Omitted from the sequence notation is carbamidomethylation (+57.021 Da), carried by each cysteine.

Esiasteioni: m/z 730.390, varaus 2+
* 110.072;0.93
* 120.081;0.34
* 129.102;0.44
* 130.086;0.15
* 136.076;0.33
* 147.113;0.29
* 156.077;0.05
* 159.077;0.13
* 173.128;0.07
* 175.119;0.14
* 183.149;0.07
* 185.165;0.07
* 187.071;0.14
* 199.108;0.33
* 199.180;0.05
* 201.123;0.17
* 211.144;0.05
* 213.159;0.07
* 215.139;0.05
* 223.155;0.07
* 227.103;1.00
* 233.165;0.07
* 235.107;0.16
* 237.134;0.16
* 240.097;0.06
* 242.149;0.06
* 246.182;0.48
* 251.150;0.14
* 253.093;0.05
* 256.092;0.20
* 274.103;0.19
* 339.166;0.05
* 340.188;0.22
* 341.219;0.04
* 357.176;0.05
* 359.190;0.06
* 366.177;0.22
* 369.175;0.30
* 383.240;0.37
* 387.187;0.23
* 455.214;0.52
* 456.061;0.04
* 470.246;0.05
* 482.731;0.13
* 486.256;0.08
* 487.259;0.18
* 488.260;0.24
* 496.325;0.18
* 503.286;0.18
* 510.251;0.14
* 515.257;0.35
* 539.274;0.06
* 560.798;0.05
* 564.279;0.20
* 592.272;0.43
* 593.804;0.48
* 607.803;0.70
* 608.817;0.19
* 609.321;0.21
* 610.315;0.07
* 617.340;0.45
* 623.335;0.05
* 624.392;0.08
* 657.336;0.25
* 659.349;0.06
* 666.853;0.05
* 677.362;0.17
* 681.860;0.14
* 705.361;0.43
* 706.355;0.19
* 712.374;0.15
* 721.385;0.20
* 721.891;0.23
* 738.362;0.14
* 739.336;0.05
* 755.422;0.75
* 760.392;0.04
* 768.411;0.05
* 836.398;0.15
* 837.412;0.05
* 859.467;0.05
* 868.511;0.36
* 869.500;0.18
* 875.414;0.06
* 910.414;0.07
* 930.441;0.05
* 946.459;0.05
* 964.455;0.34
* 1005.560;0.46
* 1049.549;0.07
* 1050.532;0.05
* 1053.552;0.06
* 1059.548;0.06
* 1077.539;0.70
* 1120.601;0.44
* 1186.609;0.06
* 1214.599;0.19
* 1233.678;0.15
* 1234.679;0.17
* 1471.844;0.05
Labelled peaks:
y1 +K 147.11
y2 +V 246.18
y3 +H 383.24
y4 +L 496.33
y6 +MQ 755.42
y7 +I 868.51
y8 +H 1005.56
y8^2 503.29
y9 +D 1120.60
y9^2 560.80
y10 +I 1233.68
y10^2 617.34
y11^2 +E 681.86
b2 +PE 227.10
b3 +I 340.19
b4 +D 455.21
b5 +H 592.27
b6 +I 705.36
b7 +M 836.40
b8 +Q 964.46
b8^2 482.73
b9 +L 1077.54
b9^2 539.27
b10 +H 1214.60
b10^2 607.80
b11^2 +V 657.34
y1-H2O 129.10
y1-NH3 130.09
a2 199.11
a5 564.28
a6 677.36
a9 1049.55
a10 1186.61
prec-H2O^2 721.39
internal-HI-CO 223.16
internal-HV 237.13
internal-QL 242.15
internal-HI 251.15
internal-DH 253.09
internal-IDH 366.18
internal-HIMQ 510.25
imm. H 110.07
prec-H2O^2 M+1 721.89
y10 M+1 1234.68
What it could be:
1. PEIDHIMQLHVK | 99%
Modifications: none; Backbone bonds with an ion: 11 of 11; Order not shown by the fragments: none

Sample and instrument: Sample from Homo sapiens. Dissociation method: HCD.